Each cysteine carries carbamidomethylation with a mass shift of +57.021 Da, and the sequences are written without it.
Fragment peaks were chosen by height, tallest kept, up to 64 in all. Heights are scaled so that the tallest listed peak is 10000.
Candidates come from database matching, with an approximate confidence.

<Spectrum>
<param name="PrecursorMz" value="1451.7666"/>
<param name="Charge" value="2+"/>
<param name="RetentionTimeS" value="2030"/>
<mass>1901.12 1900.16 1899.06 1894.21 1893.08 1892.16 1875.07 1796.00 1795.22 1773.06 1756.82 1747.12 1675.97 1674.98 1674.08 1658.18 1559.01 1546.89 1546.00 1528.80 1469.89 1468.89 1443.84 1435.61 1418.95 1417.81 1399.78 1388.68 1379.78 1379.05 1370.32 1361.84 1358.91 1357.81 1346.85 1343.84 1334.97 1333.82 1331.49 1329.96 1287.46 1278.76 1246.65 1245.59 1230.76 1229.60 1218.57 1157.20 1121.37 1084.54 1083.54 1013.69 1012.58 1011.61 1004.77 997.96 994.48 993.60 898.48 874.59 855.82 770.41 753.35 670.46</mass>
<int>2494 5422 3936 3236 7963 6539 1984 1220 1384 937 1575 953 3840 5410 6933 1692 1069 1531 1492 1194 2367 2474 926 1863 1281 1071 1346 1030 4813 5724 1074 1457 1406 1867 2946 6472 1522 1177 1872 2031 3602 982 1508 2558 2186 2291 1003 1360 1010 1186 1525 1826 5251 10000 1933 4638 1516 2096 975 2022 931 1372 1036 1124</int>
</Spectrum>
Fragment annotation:
1004.77,y9+
1229.60,y11+ +PQ
1357.81,y12+ +K
1658.18,y15+ +TAQ
1795.22,y16+ +H
1892.16,y17+ +P
1331.49,y24++
874.59,b8+
1011.61,b9+ +H
1245.59,b11+ +PH
1346.85,b12+ +T
1417.81,b13+ +A
1546.00,b14+ +Q
1674.08,b15+ +K
1899.06,b17+ +PQ
1379.05,b25++
1468.89,y13-NH3+
1875.07,y17-NH3+
993.60,b9-H2O+
1399.78,b13-H2O+
1528.80,b14-NH3+
1012.58,b9+ isotope
1230.76,y11+ isotope
1246.65,b11+ isotope
1358.91,y12+ isotope
1469.89,y13-NH3+ isotope
1546.89,b14+ isotope
1674.98,b15+ isotope
1893.08,y17+ isotope
1900.16,b17+ isotope
Proposed peptide: LKVYSGPEHPHTAQKPQPYAITQIAQ
Match confidence: 0.90
Modifications: none | Theoretical neutral mass: 2901.5137 Da | Bond coverage: 11 of 25 | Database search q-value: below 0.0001 | Precursor neutral mass: 2901.519 Da | Residues whose order the peaks leave open: L1-K2, V3-E8, P16-Q17, P18-A25

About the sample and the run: Taxon: Cutibacterium granulosum DSM 20700. The protease used was trypsin. The fragmentation method was CID, and the measurements were made on Orbitrap Fusion Lumos. Expect fragment mass errors of up to 0.5 m/z.